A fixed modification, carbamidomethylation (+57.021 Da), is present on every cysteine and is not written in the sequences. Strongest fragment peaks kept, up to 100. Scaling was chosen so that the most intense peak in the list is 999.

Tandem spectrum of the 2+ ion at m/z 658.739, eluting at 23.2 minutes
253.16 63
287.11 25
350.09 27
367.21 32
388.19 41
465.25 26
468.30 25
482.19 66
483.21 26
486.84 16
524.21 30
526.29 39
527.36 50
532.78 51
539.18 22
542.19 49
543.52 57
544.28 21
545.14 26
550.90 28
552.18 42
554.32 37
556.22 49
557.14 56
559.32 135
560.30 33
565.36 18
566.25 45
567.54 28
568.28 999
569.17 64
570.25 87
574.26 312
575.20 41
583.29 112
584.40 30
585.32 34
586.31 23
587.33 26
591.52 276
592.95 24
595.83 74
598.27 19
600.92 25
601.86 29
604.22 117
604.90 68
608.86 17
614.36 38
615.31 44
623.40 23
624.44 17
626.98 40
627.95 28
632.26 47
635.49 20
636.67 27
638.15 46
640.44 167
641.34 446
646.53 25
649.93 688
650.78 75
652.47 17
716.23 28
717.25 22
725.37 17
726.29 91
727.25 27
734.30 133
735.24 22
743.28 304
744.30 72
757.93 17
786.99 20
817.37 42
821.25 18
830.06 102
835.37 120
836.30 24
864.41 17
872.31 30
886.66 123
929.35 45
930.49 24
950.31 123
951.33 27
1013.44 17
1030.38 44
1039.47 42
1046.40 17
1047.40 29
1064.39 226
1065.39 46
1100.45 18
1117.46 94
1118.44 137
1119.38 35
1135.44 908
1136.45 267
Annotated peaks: 253.16 -> y2, 367.21 -> y3, 482.19 -> y4, 583.29 -> y5, 743.28 -> y6, 872.31 -> y7, 929.35 -> y8, 1030.38 -> y9, 287.11 -> b3, 388.19 -> b4, 574.26 -> b6, 734.30 -> b7, 835.37 -> b8, 950.31 -> b9, 1064.39 -> b10, 1135.44 -> b11, 465.25 -> y4-NH3, 566.25 -> y5-NH3, 726.29 -> y6-NH3, 556.22 -> b6-H2O, 557.14 -> b6-NH3, 716.23 -> b7-H2O, 817.37 -> b8-H2O, 1046.40 -> b10-H2O, 1047.40 -> b10-NH3, 1117.46 -> b11-H2O, 1118.44 -> b11-NH3, 649.93 -> p-H2O++, 483.21 -> y4 13C, 575.20 -> b6 13C, 584.40 -> y5 13C, 727.25 -> y6-NH3 13C, 735.24 -> b7 13C, 744.30 -> y6 13C, 836.30 -> b8 13C, 930.49 -> y8 13C, 951.33 -> b9 13C, 1065.39 -> b10 13C, 1119.38 -> b11-NH3 13C, 1136.45 -> b11 13C
Proposed sequence: NGDTGECTDNAY, high
Modifications: only the fixed ones; Chemical formula: C50H73N15O25S; Calculated monoisotopic mass: 1315.4623 Da; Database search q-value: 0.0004; Protein: Kininogen-1 (KNG1, P01042); Residues: 223-234; Neutral mass: 1315.463 Da; Stretches of unproven order: N1-D3

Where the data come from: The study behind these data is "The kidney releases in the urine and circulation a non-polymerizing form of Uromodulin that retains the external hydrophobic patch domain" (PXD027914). The sample derives from Homo sapiens. Experimental condition: method: Orbitrap Fusion Lumos, chymotrypsin digest, CID. The protease here was chymotrypsin. Fragmented by CID. Fragments were measured at unit resolution, so match them within 0.5 m/z.